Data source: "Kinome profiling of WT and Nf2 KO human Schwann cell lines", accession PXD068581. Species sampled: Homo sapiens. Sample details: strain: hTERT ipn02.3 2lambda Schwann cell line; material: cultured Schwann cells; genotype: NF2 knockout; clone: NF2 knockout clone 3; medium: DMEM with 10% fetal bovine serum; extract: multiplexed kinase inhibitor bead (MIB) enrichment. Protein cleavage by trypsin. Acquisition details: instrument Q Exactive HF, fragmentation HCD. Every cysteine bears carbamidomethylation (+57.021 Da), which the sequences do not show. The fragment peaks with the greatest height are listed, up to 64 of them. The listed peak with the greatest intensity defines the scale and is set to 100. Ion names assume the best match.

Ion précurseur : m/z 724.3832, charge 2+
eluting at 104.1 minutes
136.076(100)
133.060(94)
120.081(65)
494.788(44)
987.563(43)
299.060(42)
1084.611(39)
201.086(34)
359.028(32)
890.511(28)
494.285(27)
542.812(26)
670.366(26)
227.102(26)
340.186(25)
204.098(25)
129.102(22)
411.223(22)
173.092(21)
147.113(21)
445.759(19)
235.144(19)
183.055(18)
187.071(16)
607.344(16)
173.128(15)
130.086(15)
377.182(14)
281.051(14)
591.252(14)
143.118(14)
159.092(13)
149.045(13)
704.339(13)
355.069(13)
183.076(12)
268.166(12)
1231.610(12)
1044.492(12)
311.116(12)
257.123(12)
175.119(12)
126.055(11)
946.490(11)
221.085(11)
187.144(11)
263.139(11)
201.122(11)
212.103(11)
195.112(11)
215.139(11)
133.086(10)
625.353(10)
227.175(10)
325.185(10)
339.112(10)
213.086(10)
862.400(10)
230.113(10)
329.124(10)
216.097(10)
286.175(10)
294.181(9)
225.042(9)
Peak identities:
120.08	Imm-F
129.10	y1-H2O
130.09	y1-NH3
136.08	Imm-Y
147.11	y1
159.09	Imm-W
173.09	a2
183.08	b2-H2O
201.09	b2
294.18	y2
445.76	y7++
494.29	y8++
542.81	y9++
890.51	y7
987.56	y8
1084.61	y9
Peptide matches: {"EAYPPPTVLWFK": "secure"}
Formula: C73H102N14O17; Calculated mass: 1446.7547 Da; Error: -2.0 ppm; Taxon: Homo sapiens; Cleavage: one end was not made by the enzyme